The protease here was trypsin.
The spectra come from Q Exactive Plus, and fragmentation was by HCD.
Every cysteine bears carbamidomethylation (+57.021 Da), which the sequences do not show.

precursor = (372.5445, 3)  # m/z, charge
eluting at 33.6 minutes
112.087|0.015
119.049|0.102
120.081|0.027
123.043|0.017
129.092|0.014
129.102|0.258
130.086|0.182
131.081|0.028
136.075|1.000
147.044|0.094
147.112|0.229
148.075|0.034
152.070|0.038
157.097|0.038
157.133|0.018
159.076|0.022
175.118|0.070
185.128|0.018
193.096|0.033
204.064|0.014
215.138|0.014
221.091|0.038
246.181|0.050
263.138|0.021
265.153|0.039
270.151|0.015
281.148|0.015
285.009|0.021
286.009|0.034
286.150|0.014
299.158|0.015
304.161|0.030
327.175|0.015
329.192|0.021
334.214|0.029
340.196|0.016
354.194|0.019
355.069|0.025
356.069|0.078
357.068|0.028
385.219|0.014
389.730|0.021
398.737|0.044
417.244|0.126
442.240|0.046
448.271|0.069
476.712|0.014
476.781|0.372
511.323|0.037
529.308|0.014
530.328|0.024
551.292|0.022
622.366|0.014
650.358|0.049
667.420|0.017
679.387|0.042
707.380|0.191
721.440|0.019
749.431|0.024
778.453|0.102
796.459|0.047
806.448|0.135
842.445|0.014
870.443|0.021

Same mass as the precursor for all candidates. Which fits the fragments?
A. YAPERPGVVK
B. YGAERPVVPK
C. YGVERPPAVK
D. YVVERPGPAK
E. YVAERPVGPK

It is C, YGVERPPAVK. Tally of matched b and y ions: 4 for A, 4 for B, 11 for C, 3 for D and 3 for E.

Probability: 99%
Peaks accounted for: 112.087 immonium R-17 | 129.102 y1-18 | 130.086 y1-17 | 136.075 immonium Y | 147.112 y1 | 157.097 int. GV | 193.096 a2 | 221.091 b2 | 246.181 y2 | 286.150 int. ER | 334.214 y6^2 | 385.219 int. VER | 389.730 y7-18^2 | 398.737 y7^2 | 442.240 int. GVER | 448.271 y8^2 | 476.781 y9^2 | 511.323 y5 | 667.420 y6 | 778.453 y7-18 | 796.459 y7 | 842.445 a8 | 870.443 b8